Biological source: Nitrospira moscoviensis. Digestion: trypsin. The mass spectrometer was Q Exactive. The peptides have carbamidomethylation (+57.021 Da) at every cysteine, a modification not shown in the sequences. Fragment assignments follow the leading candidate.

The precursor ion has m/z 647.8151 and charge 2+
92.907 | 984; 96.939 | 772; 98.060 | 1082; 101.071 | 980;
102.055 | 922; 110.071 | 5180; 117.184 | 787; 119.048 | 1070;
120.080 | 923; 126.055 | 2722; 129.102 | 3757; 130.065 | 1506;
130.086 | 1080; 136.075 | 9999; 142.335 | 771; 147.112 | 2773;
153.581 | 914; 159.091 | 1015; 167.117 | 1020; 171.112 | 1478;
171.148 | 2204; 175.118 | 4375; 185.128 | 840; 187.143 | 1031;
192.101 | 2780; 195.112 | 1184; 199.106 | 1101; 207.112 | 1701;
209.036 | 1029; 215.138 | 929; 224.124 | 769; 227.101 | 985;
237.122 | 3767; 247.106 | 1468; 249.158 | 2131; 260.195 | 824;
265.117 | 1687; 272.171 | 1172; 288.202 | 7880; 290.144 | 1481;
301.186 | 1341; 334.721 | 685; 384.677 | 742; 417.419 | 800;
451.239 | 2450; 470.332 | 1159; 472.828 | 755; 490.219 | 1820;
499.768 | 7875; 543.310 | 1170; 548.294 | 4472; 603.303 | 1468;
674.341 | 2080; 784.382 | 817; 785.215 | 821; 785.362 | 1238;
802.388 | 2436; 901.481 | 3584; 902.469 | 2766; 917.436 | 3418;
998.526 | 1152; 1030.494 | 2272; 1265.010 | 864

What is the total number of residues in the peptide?
Peptide length = 11 residues.

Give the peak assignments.
  101.07 imm Q
  102.06 imm E
  136.08 imm Y
  175.12 y(1)
  237.12 a(2)
  247.11 b(2)-H2O
  265.12 b(2)
  288.20 y(2)
  603.30 y(5)
  674.34 y(6)
  784.38 y(7)-H2O
  785.36 y(7)-NH3
  802.39 y(7)
  917.44 y(8)
  1030.49 y(9)

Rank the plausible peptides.
YTLDQAAEDIR (prob. 99%)

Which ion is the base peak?
m/z 136.075 is labelled imm Y, which refers to the immonium ion of tyrosine.

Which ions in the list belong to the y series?
y1, y2, y5, y6, y7, y8 and y9.

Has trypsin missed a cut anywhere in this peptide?
Zero missed sites.

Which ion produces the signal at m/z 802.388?
The peak at m/z 802.388 belongs to y(7), i.e. the last 7 residues (QAAEDIR), charge 1+.